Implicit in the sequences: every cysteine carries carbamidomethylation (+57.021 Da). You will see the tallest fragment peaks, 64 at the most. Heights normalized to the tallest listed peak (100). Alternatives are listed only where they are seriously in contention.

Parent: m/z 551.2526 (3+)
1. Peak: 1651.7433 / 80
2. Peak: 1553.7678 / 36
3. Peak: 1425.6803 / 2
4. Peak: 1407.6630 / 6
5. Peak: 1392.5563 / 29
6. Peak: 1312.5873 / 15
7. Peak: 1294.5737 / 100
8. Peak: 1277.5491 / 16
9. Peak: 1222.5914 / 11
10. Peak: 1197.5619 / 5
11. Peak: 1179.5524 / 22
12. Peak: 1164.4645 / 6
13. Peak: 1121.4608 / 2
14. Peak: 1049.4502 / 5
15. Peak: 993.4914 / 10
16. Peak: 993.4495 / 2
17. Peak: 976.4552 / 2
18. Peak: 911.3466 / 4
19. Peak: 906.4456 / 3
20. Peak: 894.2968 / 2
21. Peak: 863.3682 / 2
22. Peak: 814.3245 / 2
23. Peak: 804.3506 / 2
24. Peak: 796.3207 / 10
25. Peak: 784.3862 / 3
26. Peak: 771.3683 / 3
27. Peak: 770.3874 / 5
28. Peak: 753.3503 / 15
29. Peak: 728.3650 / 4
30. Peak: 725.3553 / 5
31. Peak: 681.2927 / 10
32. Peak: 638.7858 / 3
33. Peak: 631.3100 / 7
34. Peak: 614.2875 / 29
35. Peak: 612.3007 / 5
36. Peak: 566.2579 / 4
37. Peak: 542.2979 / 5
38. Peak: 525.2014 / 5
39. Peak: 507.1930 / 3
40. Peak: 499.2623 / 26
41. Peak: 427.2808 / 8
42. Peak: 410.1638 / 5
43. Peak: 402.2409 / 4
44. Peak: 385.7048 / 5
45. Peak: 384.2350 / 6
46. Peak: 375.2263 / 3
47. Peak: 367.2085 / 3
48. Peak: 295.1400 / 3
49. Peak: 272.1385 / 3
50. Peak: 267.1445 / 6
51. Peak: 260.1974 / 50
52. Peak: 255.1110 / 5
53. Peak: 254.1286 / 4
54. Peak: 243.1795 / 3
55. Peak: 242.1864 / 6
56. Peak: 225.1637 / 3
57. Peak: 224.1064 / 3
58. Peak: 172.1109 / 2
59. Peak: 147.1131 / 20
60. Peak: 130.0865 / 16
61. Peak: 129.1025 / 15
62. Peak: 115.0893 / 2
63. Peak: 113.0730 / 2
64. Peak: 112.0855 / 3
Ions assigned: {"147.1131": "y1 +K", "260.1974": "y2 +L", "375.2263": "y3 +D", "384.2350": "b4", "499.2623": "b5 +D", "614.2875": "b6 +D", "770.3874": "b7 +R", "385.7048": "b7++", "1277.5491": "b12", "1392.5563": "b13 +D", "129.1025": "y1-H2O", "130.0865": "y1-NH3", "242.1864": "y2-H2O", "272.1385": "y5-H2O++", "784.3862": "y8-H3PO4", "367.2085": "b4-NH3", "753.3503": "b7-NH3", "906.4456": "b9-H2O", "993.4914": "b10-H3PO4", "1179.5524": "b12-H3PO4", "1294.5737": "b13-H3PO4", "1407.6630": "b14-H3PO4", "1651.7433": "prec", "112.0855": "R-NH3 immonium"}
Candidate sequences:
#1 LGGRDDRPGS[Phospho]ADDLK: confident, 99%
Modifications: phosphorylation on S10
Formula: C63H107N22O28P
Monoisotopic mass: 1650.7363 Da
Precursor mass error: -0.2 ppm
Explained intensity: 69%
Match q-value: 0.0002
Precursor neutral mass: 1650.736 Da
Order taken from the database: L1-R4, P8-D12

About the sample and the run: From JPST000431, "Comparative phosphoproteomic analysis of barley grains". Digestion: trypsin. The mass spectrometer was TripleTOF 5600.